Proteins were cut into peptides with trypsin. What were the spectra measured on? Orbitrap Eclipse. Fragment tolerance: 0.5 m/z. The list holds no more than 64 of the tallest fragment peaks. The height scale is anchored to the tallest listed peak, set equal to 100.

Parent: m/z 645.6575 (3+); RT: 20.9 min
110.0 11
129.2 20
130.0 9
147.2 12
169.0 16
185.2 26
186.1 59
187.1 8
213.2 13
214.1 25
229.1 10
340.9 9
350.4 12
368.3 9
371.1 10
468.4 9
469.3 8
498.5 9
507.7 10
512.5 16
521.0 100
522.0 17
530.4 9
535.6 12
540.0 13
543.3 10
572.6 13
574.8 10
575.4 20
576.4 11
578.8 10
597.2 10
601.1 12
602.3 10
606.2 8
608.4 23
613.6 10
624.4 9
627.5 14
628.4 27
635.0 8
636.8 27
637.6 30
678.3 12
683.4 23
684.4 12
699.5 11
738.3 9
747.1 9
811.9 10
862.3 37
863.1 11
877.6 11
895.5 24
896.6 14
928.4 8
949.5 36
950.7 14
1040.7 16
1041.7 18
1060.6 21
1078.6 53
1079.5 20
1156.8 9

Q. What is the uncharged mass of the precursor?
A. 1933.951 Da = 3 × (m/z − 1.00728).

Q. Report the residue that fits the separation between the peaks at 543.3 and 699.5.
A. A residue mass of 156.1, that of arginine (R), matches the observed gap of 156.2.

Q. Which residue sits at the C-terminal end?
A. K (lysine).

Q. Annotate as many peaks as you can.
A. 110.0 imm H, 147.2 y1, 185.2 a2, 213.2 b2, 350.4 y6^2+, 371.1 y3-H2O, 498.5 y13^3+, 521.0 y9^2+, 543.3 y5, 597.2 b16^3+, 635.0 y11^2+, 678.3 y12^2+, 699.5 y6, 747.1 y13^2+, 862.3 y15^2+, 895.5 b8, 896.6 b8 M+1

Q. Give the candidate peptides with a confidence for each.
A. LVTEHSIDPEDRPGNQK
Probability correct: 0.99
Other candidates: -

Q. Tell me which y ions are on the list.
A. y1, y5, y6, y9, y11, y12, y13 and y15.